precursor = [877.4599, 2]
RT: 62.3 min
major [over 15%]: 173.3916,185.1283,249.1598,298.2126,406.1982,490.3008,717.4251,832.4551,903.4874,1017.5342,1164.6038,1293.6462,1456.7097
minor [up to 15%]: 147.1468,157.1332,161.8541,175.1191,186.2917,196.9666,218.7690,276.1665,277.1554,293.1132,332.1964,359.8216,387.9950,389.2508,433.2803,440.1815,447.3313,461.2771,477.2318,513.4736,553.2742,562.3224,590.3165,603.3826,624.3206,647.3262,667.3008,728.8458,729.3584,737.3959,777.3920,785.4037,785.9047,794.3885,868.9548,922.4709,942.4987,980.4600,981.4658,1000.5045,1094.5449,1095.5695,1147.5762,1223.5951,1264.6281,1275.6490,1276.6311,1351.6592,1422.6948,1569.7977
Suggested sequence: AILYEFNADNLTLTR, probability 99%
Precursor error: +0.3 ppm
Observed mass: 1752.905 Da
Stretches of unproven order: A1-I2
Ions assigned: y1 = 175.1191; y2 = 276.1665; y3 = 389.2508; y4 = 490.3008; y5 = 603.3826; y6 = 717.4251; y7 = 832.4551; y8 = 903.4874; y9 = 1017.5342; y10 = 1164.6038; y11 = 1293.6462; y11++ = 647.3262; y12 = 1456.7097; y13 = 1569.7977; y13++ = 785.4037; b2 = 185.1283; b3 = 298.2126; b4 = 461.2771; b5 = 590.3165; b6 = 737.3959; b8 = 922.4709; b11 = 1264.6281; y9-NH3 = 1000.5045; y10-NH3 = 1147.5762; y11-H2O = 1275.6490; y11-NH3 = 1276.6311; a2 = 157.1332; a4 = 433.2803; a5 = 562.3224; p-NH3++ = 868.9548; LY-CO internal = 249.1598; LY internal = 277.1554; YE internal = 293.1132; LYE internal = 406.1982; YEF internal = 440.1815; y13++ iso1 = 785.9047

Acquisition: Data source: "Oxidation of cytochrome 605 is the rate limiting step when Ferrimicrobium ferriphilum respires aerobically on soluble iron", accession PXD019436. The sample material stems from Ferrimicrobium acidiphilum DSM 19497. The sample: run type: fraction series; strain: DSM 19497; material: cells; fraction: basic reverse phase fraction 01. Protein cleavage by trypsin. The measurements used Orbitrap Fusion as the mass spectrometer and HCD for fragmentation.